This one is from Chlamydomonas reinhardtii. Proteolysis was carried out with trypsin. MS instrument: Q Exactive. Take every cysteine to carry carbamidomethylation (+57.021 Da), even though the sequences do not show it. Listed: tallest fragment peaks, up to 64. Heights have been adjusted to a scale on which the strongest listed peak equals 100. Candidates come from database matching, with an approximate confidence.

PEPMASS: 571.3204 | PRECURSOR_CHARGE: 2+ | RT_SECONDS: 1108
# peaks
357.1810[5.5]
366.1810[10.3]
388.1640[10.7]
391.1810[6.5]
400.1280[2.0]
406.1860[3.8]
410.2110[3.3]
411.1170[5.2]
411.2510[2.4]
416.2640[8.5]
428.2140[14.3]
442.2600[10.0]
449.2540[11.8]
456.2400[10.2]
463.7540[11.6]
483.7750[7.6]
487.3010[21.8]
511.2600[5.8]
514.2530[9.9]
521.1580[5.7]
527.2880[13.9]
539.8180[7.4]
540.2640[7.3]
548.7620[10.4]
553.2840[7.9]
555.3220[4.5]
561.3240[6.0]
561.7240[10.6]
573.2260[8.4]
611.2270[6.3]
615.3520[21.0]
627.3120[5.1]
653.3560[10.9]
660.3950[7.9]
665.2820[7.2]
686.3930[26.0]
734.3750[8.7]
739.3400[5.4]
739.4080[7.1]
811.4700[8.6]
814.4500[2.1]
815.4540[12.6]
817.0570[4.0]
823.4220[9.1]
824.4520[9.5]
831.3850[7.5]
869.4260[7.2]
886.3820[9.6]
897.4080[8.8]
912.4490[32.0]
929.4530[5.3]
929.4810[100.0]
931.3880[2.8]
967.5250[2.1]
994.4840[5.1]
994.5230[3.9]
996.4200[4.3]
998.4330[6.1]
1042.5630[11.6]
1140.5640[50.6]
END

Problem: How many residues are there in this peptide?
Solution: The peptide is 10 residues long.

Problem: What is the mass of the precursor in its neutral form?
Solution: Take the m/z, subtract 1.00728, multiply what remains by 2, and you get 1140.626 Da.

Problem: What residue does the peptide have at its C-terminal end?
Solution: Arginine, written R.

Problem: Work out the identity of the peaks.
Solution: 416.2640 [y3+ +LQR] | 487.3010 [y4+ +A] | 615.3520 [y5+ +Q] | 686.3930 [y6+ +A] | 814.4500 [y7+ +Q] | 929.4810 [y8+ +D] | 1042.5630 [y9+ +L] | 456.2400 [b4+] | 527.2880 [b5+ +A] | 967.5250 [b9+] | 912.4490 [y8-NH3+] | 428.2140 [internal LDQA]

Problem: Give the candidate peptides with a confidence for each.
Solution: VLDQAQALQR (near certain, 99%)

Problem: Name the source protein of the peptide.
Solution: 3-methyl-2-oxobutanoate hydroxymethyltransferase (CHLRE_12g508550v5, A0A2K3D2Q6), residues 440 to 449.